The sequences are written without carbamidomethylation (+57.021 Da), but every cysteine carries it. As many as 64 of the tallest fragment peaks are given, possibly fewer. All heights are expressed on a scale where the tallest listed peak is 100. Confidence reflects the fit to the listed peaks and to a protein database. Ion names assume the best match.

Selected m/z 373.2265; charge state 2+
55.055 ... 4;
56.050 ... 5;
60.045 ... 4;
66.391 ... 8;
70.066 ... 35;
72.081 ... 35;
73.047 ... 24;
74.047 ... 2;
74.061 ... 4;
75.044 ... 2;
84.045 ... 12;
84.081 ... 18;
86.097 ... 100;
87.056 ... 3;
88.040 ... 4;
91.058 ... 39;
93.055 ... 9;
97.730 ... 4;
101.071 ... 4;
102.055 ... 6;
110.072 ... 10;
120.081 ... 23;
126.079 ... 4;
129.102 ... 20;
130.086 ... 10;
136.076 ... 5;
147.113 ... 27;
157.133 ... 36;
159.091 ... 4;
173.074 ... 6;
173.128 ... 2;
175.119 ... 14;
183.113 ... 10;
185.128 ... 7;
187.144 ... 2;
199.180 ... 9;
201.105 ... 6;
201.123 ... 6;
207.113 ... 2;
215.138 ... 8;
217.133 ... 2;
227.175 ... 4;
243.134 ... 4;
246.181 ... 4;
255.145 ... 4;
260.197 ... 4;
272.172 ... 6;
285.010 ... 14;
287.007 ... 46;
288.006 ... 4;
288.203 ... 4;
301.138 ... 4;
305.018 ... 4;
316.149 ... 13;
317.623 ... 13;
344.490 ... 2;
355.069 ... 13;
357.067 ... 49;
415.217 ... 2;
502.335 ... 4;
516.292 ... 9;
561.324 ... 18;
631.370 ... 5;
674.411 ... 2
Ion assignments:
147.113	y1 +K
246.181	y2 +V
561.324	y5 +SDL
674.411	y6 +L
185.128	b2 +AL
129.102	y1-H2O
130.086	y1-NH3
157.133	a2
316.149	internal LSD
415.217	internal SDLV
60.045	immonium S
72.081	immonium V
84.081	immonium K-NH3
86.097	immonium L/I
88.040	immonium D
Ranked matches:
* ALSDLVK - 90%
Modified residues: none
Elemental formula: C33H60N8O11
Calculated monoisotopic mass: 744.4382 Da
Mass error: +0.4 ppm
Intensity explained: 39%
Cleavages seen: 4 of 6
From protein: 1-phosphatidylinositol 4,5-bisphosphate phosphodiesterase eta-2 (Plch2, A2AP18)
Neutral mass: 744.438 Da

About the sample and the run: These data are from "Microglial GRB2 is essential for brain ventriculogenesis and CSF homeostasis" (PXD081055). The sample originates from Mus musculus. Recorded for this sample: material: whole brain; genotype: microglia-specific Grb2 knockout (Cx3cr1-Cre Grb2 fl/fl); health: hydrocephalus. Digestion: trypsin. The measurements used Q Exactive Plus as the mass spectrometer and HCD for fragmentation.